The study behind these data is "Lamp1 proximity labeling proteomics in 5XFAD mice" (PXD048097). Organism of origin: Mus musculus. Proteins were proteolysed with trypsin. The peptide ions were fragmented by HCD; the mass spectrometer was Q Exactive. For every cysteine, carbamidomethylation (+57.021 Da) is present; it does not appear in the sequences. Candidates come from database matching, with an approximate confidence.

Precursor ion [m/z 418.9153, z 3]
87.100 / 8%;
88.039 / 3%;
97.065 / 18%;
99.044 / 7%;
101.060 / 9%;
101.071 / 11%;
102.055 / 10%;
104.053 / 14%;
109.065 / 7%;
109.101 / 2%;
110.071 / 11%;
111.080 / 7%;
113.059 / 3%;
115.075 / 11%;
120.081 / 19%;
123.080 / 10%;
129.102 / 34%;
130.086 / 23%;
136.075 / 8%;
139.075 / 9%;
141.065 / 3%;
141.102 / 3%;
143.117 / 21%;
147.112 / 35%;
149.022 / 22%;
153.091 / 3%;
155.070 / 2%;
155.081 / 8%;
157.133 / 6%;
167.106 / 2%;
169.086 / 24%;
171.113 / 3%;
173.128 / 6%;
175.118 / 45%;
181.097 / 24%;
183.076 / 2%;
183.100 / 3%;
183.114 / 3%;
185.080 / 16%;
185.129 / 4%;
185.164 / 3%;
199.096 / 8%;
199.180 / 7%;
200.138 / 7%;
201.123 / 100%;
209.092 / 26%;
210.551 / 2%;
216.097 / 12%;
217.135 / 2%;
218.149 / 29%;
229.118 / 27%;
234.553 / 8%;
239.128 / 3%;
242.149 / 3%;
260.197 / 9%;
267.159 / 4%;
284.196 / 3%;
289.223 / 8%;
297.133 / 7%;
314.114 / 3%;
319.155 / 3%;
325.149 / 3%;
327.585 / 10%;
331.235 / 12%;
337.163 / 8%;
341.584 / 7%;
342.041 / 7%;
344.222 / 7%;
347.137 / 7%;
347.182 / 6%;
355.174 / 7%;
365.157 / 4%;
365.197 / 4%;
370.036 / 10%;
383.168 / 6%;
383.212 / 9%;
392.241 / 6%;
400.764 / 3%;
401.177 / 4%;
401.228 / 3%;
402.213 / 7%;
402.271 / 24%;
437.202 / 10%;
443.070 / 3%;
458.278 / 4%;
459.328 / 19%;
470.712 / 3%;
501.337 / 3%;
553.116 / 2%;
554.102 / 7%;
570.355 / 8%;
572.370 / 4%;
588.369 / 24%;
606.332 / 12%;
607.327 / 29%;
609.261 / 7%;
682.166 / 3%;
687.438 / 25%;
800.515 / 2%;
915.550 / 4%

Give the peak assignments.
88.04 [imm D]; 102.06 [a1]; 129.10 [y1-H2O]; 130.09 [y1-NH3]; 147.11 [y1]; 209.09 [b2-H2O]; 289.22 [y2]; 344.22 [y6^2]; 400.76 [y7^2]; 437.20 [b4-H2O]; 458.28 [y8^2]; 459.33 [y4]; 570.36 [y5-H2O]; 588.37 [y5]; 687.44 [y6]; 800.52 [y7]; 915.55 [y8]

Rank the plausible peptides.
EPIDIVEGIK(+14.02)K
Conf.: 90%

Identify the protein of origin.
Succinate--CoA ligase [ADP-forming] subunit beta, mitochondrial (Sucla2, Q9Z2I9), residues 206 to 216.

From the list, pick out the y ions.
y1, y2, y4, y5, y6, y7 and y8.

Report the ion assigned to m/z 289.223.
mz=289.223; ion=y2; description=the last 2 residues (KK), charge 1+